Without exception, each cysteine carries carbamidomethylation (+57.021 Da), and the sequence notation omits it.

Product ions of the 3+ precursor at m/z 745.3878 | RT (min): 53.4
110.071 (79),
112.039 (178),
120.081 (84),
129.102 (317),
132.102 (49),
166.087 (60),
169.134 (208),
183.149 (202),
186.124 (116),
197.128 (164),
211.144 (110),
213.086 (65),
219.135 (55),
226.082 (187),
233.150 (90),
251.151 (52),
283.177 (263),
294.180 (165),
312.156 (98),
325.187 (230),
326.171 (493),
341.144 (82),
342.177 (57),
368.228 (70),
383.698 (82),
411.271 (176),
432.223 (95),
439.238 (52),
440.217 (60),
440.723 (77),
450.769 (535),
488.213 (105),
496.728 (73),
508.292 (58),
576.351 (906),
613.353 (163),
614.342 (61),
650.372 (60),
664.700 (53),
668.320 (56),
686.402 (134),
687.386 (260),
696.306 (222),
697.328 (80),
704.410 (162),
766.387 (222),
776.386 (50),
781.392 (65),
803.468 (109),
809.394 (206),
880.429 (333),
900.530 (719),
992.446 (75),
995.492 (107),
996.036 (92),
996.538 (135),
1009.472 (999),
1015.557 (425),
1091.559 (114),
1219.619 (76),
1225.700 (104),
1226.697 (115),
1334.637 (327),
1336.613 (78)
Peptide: [+42.0106]-SNPFAHLAEPLDPVQPGKKF
ID confidence: 0.99
Other possibilities: none
Modifications: acetylation on the N-terminus
Theoretical neutral mass: 2233.1532 Da
Explained intensity: 81%
Bond coverage: 14 of 19
Protein match: Cytoplasmic aconitate hydratase (ACO1, P21399)
Precursor neutral mass: 2233.142 Da
Residues whose order the peaks leave open: S1-N2, A5-H6, P10-L11, P16-K18
Peaks accounted for:
imm(H) 110.071
imm(F) 120.081
y1 166.087
internal PV-CO 169.134
internal PL-CO 183.149
internal GK 186.124
internal PV 197.128
internal PL 211.144
internal DP 213.086
b2-H2O 226.082
internal HL 251.151
internal PGK 283.177
y2 294.180
internal DPV 312.156
internal PVQ 325.187
internal PLD 326.171
b3 341.144
internal PGKK 411.271
internal DPVQ 440.217
b8^2+ 440.723
y8^2+ 450.769
b4 488.213
b9-NH3^2+ 496.728
y9^2+ 508.292
y5 576.351
y11^2+ 613.353
y6-NH3 687.386
b6 696.306
y6 704.410
y7 803.468
b7 809.394
b8 880.429
y8 900.530
b9-NH3 992.446
y18^2+ 996.036
y18^2+ isotope 996.538
b9 1009.472
y9 1015.557
b11 1219.619
y11 1225.700
y11 isotope 1226.697
b12 1334.637

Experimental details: The sample originates from Homo sapiens. Fragmentation type: HCD.